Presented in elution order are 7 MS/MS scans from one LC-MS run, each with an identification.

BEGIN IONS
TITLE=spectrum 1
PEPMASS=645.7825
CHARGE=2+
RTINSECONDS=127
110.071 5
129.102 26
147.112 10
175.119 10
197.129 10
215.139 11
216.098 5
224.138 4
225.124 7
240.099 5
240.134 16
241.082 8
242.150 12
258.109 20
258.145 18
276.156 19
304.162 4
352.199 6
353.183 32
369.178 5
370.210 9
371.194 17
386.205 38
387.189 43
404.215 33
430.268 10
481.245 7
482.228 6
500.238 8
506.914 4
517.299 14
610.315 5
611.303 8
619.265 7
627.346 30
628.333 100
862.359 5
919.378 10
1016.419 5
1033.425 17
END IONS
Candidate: EKNGNEEGEER
Confidence in the match: probable
Theoretical neutral mass: 1289.5484 Da | Error: +1.6 ppm | Matched intensity: 14% | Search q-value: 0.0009
Fragment ions:
* 258.145 = b2
* 1033.425 = y9
* 240.134 = b2-18
* 919.378 = y8
* 175.119 = y1
* 619.265 = y5
* 862.359 = y7
* 304.162 = y2

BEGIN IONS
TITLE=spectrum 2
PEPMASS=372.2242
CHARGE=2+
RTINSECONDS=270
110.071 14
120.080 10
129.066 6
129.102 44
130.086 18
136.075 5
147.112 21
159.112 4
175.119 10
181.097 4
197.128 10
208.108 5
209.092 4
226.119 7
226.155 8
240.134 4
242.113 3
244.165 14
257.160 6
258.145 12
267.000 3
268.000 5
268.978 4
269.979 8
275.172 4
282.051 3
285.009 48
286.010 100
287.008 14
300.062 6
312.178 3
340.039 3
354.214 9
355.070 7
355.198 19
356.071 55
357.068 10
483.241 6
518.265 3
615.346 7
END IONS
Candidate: KGPSVQK
Confidence in the match: probable
Theoretical neutral mass: 742.4337 Da | Error: +0.1 ppm | Matched intensity: 21% | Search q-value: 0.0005 | Source protein: Protein lin-28 homolog B (LIN28B, Q6ZN17) | Organism: Homo sapiens
Fragment ions:
* 129.102 = y1-18
* 147.112 = y1
* 130.086 = y1-17
* 258.145 = y2-17
* 615.346 = y6
* 257.160 = y2-18
* 275.172 = y2

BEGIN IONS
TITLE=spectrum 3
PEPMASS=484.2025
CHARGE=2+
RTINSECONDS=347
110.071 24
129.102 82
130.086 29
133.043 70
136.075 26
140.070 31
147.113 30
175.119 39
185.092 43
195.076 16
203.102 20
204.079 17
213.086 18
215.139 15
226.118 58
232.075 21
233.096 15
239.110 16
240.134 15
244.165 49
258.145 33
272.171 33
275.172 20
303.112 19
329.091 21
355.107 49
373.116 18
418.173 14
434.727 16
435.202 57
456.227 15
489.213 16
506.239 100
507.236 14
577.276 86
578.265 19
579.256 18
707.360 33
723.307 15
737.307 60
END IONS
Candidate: ETC[Carbamidomethyl]AAC[Carbamidomethyl]QK
Confidence in the match: confident
Theoretical neutral mass: 966.3899 Da | Error: +0.6 ppm | Matched intensity: 52% | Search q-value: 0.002 | Source protein: LIM domain-containing protein 2 (LIMD2, Q9BT23) | Organism: Homo sapiens
Fragment ions:
* 506.239 = y4
* 577.276 = y5
* 129.102 = y1-18
* 133.043 = Imm-C(cam)
* 737.307 = y6
* 435.202 = y3
* 258.145 = y2-17
* 147.113 = y1
* 130.086 = y1-17
* 203.102 = a2
* 275.172 = y2
* 303.112 = int C[Carbamidomethyl]AA
* 213.086 = b2-18
* 373.116 = b3-18
* 489.213 = y4-17
* 418.173 = y3-17

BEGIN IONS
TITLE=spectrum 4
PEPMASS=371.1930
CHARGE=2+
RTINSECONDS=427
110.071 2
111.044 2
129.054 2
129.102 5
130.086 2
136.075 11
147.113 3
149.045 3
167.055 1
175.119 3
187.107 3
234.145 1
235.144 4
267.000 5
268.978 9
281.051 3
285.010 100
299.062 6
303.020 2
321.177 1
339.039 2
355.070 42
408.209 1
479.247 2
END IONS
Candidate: YVASSSK
Confidence in the match: probable
Theoretical neutral mass: 740.3705 Da | Error: +1.3 ppm | Matched intensity: 14% | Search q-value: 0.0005 | Source protein: Notchless protein homolog 1 (NLE1, Q9NVX2) | Organism: Homo sapiens
Fragment ions:
* 136.075 = Imm-Y
* 129.102 = y1-18
* 235.144 = a2
* 147.113 = y1
* 479.247 = y5
* 130.086 = y1-17
* 234.145 = y2
* 321.177 = y3
* 408.209 = y4

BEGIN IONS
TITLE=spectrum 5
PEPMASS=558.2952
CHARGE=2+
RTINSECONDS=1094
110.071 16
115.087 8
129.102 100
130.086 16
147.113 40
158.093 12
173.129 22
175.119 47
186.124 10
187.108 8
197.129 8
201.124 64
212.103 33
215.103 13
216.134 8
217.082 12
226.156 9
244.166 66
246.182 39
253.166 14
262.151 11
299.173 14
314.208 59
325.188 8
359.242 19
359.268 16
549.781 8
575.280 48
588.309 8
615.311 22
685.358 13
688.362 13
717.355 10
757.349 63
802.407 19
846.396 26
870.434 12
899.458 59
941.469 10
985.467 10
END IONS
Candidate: LREENDIAR
Confidence in the match: confident
Theoretical neutral mass: 1114.5731 Da | Error: +2.5 ppm | Matched intensity: 24% | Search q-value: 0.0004 | Source protein: Centrosomal protein of 55 kDa (CEP55, Q53EZ4) | Organism: Homo sapiens
Fragment ions:
* 757.349 = b6
* 175.119 = y1
* 846.396 = y7
* 359.242 = y3
* 253.166 = b2-17
* 870.434 = b7
* 158.093 = y1-17
* 941.469 = b8
* 985.467 = y8-17
* 717.355 = y6
* 549.781 = precursor-17(2+)
* 588.309 = y5

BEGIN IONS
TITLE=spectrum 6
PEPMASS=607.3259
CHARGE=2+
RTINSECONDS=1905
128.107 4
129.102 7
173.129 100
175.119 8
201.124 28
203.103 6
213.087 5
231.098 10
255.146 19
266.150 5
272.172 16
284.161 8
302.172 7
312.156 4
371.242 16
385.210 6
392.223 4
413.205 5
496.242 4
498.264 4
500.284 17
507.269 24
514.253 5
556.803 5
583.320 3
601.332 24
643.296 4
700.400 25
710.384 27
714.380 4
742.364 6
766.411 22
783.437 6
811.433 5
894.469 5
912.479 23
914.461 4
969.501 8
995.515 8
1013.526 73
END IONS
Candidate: DGLDLTDIVPR
Confidence in the match: probable
Theoretical neutral mass: 1212.6350 Da | Error: +1.8 ppm | Matched intensity: 17% | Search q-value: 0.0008 | Source protein: Protein patched homolog 1 (PTCH1, Q13635) | Organism: Homo sapiens
Fragment ions:
* 700.400 = y6
* 255.146 = y2-17
* 371.242 = y3
* 272.172 = y2
* 175.119 = y1
* 514.253 = b5
* 496.242 = b5-18

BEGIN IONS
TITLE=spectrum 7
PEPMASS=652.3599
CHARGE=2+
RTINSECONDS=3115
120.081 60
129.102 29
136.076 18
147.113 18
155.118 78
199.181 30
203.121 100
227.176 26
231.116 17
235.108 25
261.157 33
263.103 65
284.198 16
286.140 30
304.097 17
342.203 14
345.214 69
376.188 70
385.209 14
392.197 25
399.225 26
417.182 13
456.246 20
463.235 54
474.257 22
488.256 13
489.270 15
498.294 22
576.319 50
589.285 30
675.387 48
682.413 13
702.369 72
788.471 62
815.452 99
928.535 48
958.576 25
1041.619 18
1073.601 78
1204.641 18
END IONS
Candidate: VMDGLLVIAMNK
Confidence in the match: confident
Theoretical neutral mass: 1302.7040 Da | Error: +1.0 ppm | Matched intensity: 44% | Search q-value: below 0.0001 | Source protein: Exosome complex component RRP45 (EXOSC9, Q06265) | Organism: Homo sapiens
Fragment ions:
* 203.121 = a2
* 1073.601 = y10
* 788.471 = y7
* 463.235 = y4
* 576.319 = y5
* 675.387 = y6
* 261.157 = y2
* 286.140 = int DGL
* 129.102 = y1-18
* 399.225 = int DGLL
* 392.197 = y3
* 958.576 = y9
* 147.113 = y1
* 1204.641 = y11
* 231.116 = b2
* 304.097 = int MDG
* 284.198 = int GLL
* 417.182 = int MDGL

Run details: Species: Homo sapiens. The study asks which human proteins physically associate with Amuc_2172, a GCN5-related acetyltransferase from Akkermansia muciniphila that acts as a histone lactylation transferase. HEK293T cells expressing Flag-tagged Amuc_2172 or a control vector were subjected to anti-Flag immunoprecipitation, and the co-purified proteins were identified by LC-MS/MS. Recorded for this sample: strain: HEK293T; material: cells; genotype: overexpression of Flag-tagged Amuc_2172; treatment: bait: Flag-Amuc_2172; extract: anti-Flag immunoprecipitation. The digesting enzyme was trypsin. Spectra were acquired by HCD fragmentation; the instrument was Orbitrap Fusion Lumos.